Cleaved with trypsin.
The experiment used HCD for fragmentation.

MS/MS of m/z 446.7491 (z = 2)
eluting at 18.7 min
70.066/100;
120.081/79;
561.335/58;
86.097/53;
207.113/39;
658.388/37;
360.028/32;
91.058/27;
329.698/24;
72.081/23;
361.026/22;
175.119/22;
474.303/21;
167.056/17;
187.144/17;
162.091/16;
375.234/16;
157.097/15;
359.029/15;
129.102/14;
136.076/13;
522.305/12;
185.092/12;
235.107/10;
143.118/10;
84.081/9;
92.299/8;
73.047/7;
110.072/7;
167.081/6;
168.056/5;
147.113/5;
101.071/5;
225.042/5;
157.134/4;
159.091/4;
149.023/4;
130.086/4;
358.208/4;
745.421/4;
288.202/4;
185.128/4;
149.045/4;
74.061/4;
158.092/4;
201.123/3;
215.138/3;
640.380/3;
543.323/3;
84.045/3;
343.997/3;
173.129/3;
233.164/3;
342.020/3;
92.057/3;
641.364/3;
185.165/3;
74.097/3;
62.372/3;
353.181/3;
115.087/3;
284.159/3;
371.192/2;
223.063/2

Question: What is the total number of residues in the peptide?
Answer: It has 8 residues.

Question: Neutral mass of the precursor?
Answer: Neutral mass: 891.484 Da; formula: (m/z − 1.00728) × 2.

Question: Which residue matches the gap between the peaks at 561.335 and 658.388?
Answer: The residue matching the gap of 97.053 is proline (P), residue mass 97.053.

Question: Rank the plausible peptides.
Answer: {"FSPSVSLR": 0.99}

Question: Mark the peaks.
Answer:
175.119,y1
288.202,y2
375.234,y3
474.303,y4
561.335,y5
658.388,y6
329.698,y6++
745.421,y7
235.107,b2
158.092,y1-NH3
358.208,y3-NH3
543.323,y5-H2O
640.380,y6-H2O
641.364,y6-NH3
207.113,a2
157.097,internal SP-CO
167.081,internal SP-H2O
173.129,internal SL-CO
185.092,internal SP
201.123,internal SL
284.159,internal PSV
371.192,internal SPSV
70.066,imm. P
72.081,imm. V
86.097,imm. L/I
120.081,imm. F

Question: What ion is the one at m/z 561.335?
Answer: mz=561.335; ion=y5; description=the last 5 residues (SVSLR), charge 1+